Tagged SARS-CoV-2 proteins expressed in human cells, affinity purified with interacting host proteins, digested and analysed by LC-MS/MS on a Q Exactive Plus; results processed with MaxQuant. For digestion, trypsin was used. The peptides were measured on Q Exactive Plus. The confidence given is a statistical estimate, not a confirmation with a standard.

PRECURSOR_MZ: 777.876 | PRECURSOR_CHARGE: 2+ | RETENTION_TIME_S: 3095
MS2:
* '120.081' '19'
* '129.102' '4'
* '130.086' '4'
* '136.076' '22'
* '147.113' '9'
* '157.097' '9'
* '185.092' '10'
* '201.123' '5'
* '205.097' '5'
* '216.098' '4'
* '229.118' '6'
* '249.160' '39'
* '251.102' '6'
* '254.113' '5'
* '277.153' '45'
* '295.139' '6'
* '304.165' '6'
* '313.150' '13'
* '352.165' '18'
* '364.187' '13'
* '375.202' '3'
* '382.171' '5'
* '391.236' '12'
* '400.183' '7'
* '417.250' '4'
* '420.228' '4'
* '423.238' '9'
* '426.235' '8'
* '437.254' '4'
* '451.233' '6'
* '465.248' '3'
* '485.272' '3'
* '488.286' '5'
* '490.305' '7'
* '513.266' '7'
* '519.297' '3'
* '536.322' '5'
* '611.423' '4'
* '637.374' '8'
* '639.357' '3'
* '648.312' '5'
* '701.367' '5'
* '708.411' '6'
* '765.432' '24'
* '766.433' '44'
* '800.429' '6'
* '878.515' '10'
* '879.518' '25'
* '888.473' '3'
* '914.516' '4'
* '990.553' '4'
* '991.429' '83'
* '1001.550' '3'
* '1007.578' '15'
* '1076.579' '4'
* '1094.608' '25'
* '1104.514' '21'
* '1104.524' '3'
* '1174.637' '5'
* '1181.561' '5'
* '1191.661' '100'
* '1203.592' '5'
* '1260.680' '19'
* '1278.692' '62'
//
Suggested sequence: FGFVLPMDEC(+57.02)LAR 99%
Modified residues: carbamidomethylation on C10
Chemical formula: C70H107N17O19S2
Intensity explained: 21%
Precursor neutral mass: 1553.737 Da
Peak labels:
Imm-F	120.08
b2	205.10
b3	352.17
y6++	382.17
a4	423.24
b4	451.23
y5	648.31
y8	991.43
y9	1104.51
y10	1203.59